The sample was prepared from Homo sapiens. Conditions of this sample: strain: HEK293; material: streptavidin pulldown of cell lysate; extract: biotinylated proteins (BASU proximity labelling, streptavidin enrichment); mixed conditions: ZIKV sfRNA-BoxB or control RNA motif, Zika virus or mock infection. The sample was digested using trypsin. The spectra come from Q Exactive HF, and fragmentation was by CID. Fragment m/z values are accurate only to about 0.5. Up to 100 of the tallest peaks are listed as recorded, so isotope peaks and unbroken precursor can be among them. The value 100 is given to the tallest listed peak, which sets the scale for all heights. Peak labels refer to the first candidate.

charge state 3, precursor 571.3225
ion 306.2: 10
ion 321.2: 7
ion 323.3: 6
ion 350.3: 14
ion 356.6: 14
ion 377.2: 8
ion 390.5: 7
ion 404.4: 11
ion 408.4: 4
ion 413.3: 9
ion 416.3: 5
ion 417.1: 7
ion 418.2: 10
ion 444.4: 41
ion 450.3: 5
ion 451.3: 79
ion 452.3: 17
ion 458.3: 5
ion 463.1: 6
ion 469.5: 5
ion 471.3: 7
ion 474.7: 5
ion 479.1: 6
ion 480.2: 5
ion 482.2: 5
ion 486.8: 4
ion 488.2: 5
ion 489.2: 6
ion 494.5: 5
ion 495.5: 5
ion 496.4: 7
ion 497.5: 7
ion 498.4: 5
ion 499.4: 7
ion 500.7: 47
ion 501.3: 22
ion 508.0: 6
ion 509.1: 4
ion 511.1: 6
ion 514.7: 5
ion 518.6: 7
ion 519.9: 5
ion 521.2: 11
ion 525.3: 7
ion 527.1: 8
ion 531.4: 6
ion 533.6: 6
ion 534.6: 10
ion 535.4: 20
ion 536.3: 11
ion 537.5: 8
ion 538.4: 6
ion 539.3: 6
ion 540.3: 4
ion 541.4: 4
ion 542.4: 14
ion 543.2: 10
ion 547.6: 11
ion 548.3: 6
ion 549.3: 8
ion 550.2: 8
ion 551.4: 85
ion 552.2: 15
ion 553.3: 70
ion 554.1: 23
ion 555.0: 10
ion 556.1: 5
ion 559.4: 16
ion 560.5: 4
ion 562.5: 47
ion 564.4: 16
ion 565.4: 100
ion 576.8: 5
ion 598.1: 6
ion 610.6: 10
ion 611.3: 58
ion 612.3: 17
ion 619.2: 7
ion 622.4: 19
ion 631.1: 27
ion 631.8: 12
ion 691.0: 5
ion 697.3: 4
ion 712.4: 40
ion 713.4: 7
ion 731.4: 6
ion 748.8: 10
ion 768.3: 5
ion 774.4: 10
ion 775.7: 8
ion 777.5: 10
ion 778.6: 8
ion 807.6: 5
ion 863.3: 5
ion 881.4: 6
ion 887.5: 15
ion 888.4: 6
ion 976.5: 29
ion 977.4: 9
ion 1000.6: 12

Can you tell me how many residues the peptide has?
10 amino acid residues.

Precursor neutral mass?
Take the m/z, subtract 1.00728, multiply what remains by 3, and you get 1710.946 Da.

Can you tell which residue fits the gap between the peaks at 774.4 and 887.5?
They sit 113.1 apart, and that matches leucine or isoleucine (L/I) (residue mass 113.1).

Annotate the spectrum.
y1 +K[TMTpro]: 451.3
y2 +C[Carbamidomethyl]: 611.3
y2^2: 306.2
y3 +T: 712.4
y3^2: 356.6
y4^2 +L: 413.3
b5: 774.4
b6 +L: 887.5
b6^2: 444.4
b7 +L: 1000.6
b7^2: 500.7
b8^2 +T: 551.4
b8-H2O^2: 542.4
b9-H2O^2: 622.4
precursor-H2O^3: 565.4
y1 iso1: 452.3
y2 iso1: 612.3
y3 iso1: 713.4
b6 iso1: 888.4

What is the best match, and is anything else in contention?
#1 [TMTpro]-GPDEALLTC[Carbamidomethyl]K[TMTpro], 0.95

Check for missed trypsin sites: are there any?
No.

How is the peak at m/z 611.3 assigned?
The signal at m/z 611.3 is annotated y2: the last 2 residues (CK), charge 1+.

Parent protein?
Tetratricopeptide repeat protein 7B (TTC7B, Q86TV6), residues 598 to 607.